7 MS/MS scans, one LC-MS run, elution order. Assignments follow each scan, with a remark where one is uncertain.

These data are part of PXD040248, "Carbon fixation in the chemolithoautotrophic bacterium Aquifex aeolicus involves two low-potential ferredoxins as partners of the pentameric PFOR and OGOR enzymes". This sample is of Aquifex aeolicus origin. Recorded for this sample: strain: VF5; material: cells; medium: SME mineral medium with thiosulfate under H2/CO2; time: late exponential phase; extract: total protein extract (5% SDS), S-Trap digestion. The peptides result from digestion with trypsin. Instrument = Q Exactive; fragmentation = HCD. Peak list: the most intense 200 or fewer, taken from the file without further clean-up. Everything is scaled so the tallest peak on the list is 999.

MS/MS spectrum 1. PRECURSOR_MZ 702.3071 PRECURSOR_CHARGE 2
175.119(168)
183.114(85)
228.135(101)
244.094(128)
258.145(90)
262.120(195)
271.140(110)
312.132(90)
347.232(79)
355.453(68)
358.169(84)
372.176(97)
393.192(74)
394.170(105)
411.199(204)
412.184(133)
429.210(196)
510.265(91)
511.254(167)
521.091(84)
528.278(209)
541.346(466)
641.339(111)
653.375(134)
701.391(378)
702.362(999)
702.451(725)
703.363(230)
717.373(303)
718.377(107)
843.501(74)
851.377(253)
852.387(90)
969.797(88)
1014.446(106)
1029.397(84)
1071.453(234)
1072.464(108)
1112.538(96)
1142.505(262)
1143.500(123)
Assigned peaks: -
Peptide call: unknown

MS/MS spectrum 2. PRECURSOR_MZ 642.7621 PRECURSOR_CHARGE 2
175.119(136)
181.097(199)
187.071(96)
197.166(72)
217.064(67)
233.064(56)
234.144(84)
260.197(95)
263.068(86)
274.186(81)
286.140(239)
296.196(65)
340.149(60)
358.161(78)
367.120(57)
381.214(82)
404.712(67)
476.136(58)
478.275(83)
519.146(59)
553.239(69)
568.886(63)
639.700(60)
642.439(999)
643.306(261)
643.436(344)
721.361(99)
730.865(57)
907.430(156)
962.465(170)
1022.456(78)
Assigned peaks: -
Peptide call: unassigned

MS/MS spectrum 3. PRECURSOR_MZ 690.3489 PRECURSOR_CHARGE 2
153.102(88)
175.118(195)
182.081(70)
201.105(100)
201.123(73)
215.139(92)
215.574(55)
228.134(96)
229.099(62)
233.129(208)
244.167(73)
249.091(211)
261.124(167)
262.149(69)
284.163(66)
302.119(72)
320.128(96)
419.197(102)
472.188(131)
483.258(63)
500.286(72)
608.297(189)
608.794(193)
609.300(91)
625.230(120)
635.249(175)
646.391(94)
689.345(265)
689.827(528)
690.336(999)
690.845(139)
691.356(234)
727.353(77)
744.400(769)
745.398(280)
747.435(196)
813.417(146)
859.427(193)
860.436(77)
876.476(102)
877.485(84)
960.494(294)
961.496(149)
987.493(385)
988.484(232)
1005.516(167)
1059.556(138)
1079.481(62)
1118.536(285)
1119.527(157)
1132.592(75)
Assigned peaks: -
Peptide call: none found

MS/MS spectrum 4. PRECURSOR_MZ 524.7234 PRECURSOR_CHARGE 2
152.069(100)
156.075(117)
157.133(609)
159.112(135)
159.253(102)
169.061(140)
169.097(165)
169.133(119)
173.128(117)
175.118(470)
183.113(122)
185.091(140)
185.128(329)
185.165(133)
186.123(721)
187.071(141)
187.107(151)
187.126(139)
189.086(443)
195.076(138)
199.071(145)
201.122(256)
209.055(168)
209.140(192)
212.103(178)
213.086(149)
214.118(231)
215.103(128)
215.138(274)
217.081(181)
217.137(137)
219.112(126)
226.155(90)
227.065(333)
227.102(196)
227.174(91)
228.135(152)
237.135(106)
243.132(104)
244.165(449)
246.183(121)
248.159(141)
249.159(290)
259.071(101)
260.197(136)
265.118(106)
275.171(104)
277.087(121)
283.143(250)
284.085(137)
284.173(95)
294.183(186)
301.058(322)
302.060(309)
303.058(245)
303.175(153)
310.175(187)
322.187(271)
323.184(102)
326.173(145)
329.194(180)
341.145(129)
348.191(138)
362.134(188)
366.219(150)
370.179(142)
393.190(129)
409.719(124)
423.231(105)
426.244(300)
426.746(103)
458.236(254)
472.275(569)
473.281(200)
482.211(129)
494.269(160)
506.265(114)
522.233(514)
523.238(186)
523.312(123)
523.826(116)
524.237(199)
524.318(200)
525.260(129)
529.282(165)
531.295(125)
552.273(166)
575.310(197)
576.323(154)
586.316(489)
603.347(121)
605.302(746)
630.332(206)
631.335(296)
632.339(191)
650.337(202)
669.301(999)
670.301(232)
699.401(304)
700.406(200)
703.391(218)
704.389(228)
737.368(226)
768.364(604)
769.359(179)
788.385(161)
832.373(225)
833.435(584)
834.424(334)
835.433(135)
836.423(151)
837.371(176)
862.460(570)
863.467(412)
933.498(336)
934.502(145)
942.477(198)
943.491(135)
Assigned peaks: -
Peptide call: no confident match

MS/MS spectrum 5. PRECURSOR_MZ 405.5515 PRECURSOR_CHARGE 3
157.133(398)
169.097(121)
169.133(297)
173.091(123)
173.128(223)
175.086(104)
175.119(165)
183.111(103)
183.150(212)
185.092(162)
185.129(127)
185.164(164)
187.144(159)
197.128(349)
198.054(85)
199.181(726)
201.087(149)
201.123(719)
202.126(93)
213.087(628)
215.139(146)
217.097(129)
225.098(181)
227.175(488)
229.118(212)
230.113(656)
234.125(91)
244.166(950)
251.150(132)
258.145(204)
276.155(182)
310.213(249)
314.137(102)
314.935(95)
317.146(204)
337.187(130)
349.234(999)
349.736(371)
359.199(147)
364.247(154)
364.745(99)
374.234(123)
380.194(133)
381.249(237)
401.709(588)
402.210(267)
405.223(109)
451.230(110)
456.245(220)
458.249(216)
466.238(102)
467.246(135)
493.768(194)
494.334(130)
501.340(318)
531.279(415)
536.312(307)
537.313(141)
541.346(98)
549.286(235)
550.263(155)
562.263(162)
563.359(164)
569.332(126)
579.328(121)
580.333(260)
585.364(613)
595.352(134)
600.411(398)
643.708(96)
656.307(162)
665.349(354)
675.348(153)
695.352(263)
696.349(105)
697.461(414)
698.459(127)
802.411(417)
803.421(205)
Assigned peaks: -
Peptide call: unknown

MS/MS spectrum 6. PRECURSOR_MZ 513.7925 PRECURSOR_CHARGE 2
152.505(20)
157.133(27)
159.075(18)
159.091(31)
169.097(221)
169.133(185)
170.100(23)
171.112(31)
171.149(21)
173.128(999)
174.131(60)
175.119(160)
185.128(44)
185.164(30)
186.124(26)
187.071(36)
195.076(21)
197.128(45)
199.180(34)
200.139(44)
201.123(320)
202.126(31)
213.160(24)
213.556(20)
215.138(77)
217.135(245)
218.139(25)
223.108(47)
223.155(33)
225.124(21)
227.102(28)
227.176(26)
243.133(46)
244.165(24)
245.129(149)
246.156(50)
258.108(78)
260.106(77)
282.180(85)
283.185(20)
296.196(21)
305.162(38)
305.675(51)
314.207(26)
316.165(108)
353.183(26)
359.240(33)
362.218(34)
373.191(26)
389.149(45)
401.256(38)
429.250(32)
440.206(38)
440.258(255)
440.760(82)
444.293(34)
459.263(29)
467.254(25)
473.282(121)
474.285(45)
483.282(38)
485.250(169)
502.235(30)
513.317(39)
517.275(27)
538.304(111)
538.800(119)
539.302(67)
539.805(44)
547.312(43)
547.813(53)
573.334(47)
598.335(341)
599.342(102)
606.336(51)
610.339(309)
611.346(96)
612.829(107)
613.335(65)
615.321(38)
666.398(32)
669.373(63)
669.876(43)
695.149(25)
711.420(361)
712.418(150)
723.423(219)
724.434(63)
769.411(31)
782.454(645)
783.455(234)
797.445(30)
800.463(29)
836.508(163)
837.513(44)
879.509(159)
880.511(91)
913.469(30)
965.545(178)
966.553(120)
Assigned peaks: -
Peptide call: no reliable match
A peptide near this m/z would explain some peaks: TVLMQELIHNIAR, 3+, precursor 513.29. Ions: 175.119 = y1; 201.123 = b2; 246.156 = y2; 314.207 = b3; 359.240 = y3; 473.282 = y4; 610.339 = y5; 723.423 = y6; 836.508 = y7

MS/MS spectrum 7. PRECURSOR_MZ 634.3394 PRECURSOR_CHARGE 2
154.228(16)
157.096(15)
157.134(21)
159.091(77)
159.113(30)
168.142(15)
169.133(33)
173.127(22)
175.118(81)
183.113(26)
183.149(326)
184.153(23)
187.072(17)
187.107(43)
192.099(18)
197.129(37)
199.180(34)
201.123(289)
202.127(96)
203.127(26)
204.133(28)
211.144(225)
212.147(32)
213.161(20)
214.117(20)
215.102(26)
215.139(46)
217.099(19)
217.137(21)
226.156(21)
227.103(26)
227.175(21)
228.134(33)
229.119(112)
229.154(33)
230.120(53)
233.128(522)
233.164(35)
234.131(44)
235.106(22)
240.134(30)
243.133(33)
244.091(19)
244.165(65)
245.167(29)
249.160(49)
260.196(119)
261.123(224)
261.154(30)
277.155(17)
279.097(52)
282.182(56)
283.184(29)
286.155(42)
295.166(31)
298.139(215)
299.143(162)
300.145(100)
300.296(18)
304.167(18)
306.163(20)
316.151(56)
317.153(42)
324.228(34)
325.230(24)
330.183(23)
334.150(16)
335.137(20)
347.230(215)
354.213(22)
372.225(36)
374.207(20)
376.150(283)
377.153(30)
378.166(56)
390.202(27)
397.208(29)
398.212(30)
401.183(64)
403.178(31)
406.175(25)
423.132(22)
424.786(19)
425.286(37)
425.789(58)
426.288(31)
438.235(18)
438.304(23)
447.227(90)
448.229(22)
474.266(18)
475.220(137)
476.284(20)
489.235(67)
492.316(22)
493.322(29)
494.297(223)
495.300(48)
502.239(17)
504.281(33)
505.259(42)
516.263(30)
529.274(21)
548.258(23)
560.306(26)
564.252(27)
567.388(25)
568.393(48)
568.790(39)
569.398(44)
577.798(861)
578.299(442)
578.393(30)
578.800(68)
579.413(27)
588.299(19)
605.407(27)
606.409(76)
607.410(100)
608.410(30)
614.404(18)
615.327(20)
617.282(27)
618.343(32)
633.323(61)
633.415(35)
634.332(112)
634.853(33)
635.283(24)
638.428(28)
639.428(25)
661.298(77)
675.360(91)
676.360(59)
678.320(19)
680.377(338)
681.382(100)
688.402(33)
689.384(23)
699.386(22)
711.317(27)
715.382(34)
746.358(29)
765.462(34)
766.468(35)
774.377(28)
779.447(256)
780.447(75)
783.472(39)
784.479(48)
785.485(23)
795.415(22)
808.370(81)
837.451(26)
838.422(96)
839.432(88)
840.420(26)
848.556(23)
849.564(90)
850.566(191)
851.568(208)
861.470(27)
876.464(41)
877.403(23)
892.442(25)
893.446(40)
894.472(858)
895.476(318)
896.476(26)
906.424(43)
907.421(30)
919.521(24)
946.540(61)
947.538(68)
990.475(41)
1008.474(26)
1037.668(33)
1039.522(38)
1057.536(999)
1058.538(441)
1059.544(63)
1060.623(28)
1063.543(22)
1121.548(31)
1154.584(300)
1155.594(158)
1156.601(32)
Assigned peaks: -
Peptide call: no reliable match